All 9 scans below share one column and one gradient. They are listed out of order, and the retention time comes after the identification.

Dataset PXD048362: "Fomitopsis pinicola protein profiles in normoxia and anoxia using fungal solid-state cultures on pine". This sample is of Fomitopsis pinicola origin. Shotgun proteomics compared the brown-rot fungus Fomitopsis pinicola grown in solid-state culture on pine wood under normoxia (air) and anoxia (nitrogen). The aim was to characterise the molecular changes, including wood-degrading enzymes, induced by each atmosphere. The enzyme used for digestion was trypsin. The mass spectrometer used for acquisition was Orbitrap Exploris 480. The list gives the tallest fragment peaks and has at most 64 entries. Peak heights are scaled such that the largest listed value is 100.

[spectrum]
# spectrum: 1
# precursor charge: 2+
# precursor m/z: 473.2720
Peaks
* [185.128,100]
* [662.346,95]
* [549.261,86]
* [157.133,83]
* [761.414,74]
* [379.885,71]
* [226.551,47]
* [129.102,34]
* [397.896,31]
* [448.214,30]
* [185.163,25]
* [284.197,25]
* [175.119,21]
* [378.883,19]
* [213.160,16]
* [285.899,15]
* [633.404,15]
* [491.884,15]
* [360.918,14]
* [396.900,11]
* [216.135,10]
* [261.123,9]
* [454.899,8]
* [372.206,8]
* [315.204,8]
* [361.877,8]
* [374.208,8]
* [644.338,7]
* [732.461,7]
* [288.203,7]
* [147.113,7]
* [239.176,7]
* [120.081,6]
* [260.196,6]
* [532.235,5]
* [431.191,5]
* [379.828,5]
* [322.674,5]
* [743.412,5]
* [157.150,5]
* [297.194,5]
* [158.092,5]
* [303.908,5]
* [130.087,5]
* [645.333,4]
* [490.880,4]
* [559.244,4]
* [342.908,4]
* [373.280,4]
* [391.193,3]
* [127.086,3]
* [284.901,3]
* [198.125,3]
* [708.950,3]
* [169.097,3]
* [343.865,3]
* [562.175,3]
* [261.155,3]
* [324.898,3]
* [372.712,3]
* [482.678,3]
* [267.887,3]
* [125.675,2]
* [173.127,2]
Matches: {"ALVLTGSER": "99%"}
Ion assignments: 157.133 = a2; 158.092 = y1-17; 175.119 = y1; 185.128 = b2; 185.163 = int LV-28; 213.160 = int LV; 284.197 = b3; 322.674 = y6-18^2+; 372.206 = y7-18^2+; 391.193 = y3; 431.191 = y4-17; 448.214 = y4; 532.235 = y5-17; 549.261 = y5; 644.338 = y6-18; 662.346 = y6; 761.414 = y7
RT (min): 28.3

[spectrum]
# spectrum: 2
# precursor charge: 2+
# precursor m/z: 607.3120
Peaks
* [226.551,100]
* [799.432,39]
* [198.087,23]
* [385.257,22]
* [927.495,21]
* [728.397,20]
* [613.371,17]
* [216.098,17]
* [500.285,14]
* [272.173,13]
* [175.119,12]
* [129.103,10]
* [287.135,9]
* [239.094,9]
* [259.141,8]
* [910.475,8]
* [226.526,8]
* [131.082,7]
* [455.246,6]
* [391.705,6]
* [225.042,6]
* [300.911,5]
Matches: {"ASGAQADLDLPR": "99%"}
Ion assignments: 131.082 = a2; 175.119 = y1; 198.087 = b3-18; 216.098 = b3; 259.141 = a4; 272.173 = y2; 287.135 = b4; 385.257 = y3; 391.705 = y7-17^2+; 455.246 = y8-18^2+; 500.285 = y4; 613.371 = y5; 728.397 = y6; 799.432 = y7; 910.475 = y8-17; 927.495 = y8
RT (min): 38.9

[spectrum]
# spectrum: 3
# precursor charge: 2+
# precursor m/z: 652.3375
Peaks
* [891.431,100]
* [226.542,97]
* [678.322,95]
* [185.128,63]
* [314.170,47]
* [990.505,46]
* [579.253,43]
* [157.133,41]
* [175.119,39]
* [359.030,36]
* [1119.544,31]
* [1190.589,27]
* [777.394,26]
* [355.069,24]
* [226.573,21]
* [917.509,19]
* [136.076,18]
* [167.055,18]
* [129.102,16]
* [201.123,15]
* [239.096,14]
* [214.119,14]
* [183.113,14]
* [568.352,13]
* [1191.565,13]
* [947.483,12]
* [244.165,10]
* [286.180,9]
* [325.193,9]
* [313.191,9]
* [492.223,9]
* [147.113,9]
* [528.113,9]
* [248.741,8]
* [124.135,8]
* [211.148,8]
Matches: {"IAEVNVVSAMDR": "99%"}
Ion assignments: 157.133 = a2; 175.119 = y1; 185.128 = b2; 214.119 = int VN; 286.180 = a3; 314.170 = b3; 492.223 = y4; 579.253 = y5; 678.322 = y6; 777.394 = y7; 891.431 = y8; 990.505 = y9; 1119.544 = y10; 1190.589 = y11
RT (min): 54.0

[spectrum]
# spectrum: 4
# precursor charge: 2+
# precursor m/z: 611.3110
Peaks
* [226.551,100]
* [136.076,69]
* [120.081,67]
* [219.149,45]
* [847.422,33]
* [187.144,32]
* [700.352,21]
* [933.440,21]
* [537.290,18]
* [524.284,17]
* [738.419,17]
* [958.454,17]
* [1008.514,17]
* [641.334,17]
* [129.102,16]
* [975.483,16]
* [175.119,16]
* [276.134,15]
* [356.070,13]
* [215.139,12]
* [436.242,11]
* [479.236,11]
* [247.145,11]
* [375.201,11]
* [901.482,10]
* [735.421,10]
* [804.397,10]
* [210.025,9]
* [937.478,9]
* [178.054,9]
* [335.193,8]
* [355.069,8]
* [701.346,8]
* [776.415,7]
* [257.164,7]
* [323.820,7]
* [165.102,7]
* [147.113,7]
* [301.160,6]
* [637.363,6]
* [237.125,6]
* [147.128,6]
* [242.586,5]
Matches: {"VFQFYTTTSK": "99%"}
Ion assignments: 120.081 = immonium F; 129.102 = y1-18; 136.076 = immonium Y; 147.113 = y1; 219.149 = a2; 247.145 = b2; 276.134 = int FQ; 335.193 = y3; 375.201 = b3; 436.242 = y4; 479.236 = y8-18^2+; 537.290 = y5; 700.352 = y6; 847.422 = y7; 958.454 = y8-17; 975.483 = y8
RT (min): 51.5

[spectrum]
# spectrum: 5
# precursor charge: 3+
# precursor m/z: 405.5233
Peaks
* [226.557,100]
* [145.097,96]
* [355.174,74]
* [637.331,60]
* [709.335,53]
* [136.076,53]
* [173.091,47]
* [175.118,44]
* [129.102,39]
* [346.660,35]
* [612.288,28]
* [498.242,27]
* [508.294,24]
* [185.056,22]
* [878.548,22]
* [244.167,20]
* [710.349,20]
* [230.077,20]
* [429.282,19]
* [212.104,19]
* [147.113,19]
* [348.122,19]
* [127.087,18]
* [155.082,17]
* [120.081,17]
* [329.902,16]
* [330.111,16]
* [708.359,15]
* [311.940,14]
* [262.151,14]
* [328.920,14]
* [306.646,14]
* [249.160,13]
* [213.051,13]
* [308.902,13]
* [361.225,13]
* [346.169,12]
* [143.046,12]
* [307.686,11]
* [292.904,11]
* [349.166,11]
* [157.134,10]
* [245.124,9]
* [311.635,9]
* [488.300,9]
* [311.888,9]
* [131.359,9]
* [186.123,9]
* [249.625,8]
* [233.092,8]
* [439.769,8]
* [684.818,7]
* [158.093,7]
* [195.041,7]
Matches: {"DNYLPNHADR": "99%"}
Ion assignments: 136.076 = immonium Y; 158.093 = y1-17; 175.118 = y1; 213.051 = b2-17; 230.077 = b2; 249.625 = y4^2+; 306.646 = y5^2+; 346.169 = y6-18^2+; 346.660 = y6-17^2+; 355.174 = y6^2+; 498.242 = y4; 612.288 = y5; 709.335 = y6
RT (min): 19.3

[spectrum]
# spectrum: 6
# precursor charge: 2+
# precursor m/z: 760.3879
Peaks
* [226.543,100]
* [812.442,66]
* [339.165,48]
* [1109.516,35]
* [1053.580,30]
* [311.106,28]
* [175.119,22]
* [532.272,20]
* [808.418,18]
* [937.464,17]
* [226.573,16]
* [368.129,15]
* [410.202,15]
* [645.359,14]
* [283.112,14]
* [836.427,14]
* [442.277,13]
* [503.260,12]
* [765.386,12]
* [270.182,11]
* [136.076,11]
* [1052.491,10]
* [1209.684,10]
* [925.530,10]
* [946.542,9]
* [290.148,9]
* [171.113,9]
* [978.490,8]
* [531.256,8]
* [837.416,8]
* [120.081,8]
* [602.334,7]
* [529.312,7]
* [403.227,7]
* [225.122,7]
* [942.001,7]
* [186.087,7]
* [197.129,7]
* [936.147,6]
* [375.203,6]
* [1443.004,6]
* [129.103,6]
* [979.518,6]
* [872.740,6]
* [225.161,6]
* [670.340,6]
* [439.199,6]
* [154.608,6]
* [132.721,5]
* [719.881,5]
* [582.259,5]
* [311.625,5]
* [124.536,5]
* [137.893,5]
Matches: {"M[Oxidation]YGVGAIPWSPLGR": "99%"}
Ion assignments: 136.076 = immonium Y; 175.119 = y1; 283.112 = a2; 311.106 = b2; 368.129 = b3; 442.277 = y4; 529.312 = y5; 531.256 = b6-64; 812.442 = y7; 925.530 = y8; 1053.580 = y10; 1209.684 = y12
Apparently also in the isolation window: VAVVTGGGSGIGTMIAAAYVQNGGK/3 at m/z 760.07, with 171.113 = b2; 270.182 = b3; 503.260 = y5; 765.386 = y7; 836.427 = y8
RT (min): 81.7

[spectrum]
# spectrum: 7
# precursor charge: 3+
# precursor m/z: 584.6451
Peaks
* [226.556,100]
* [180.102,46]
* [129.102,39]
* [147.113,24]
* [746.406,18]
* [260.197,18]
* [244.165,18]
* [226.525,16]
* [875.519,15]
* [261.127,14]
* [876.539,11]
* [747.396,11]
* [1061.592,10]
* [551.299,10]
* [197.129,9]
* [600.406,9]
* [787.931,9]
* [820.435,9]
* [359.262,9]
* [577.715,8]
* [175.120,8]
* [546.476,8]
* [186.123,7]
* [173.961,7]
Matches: {"IM[Oxidation]SASGKDASSTLQVIK": "99%"}
Ion assignments: 129.102 = y1-18; 147.113 = y1; 197.129 = b2-64; 244.165 = y4^2+; 260.197 = y2; 261.127 = b2; 359.262 = y3; 600.406 = y5; 746.406 = y15^2+; 875.519 = y8; 1061.592 = y10
RT (min): 31.3

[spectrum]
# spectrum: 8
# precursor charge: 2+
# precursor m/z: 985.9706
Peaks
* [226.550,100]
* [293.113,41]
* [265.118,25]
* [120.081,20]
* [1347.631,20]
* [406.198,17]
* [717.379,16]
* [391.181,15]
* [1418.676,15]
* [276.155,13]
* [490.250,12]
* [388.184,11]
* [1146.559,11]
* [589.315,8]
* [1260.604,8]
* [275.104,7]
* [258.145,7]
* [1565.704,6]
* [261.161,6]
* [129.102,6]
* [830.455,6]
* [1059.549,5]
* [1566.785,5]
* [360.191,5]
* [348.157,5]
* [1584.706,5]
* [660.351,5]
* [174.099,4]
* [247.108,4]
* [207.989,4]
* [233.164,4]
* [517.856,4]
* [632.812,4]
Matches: {"EYLFASNSDNLGAVVDEK": "99%"}
Ion assignments: 120.081 = immonium F; 129.102 = y1-18; 233.164 = int LF-28; 258.145 = y2-18; 261.161 = int LF; 265.118 = a2; 275.104 = b2-18; 276.155 = y2; 293.113 = b2; 388.184 = b3-18; 391.181 = y3; 406.198 = b3; 490.250 = y4; 589.315 = y5; 660.351 = y6; 717.379 = y7; 830.455 = y8; 1059.549 = y10; 1146.559 = y11; 1260.604 = y12; 1347.631 = y13; 1418.676 = y14
RT (min): 74.4

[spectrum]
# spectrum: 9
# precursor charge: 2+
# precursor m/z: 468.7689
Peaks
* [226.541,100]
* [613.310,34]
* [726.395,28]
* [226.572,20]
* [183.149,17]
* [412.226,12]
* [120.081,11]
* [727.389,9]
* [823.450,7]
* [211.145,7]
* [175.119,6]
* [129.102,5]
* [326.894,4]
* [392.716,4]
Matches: {"LPLGSFFR": "99%"}
Ion assignments: 120.081 = immonium F; 175.119 = y1; 183.149 = a2; 211.145 = b2; 412.226 = y7^2+; 613.310 = y5; 726.395 = y6; 823.450 = y7
RT (min): 72.9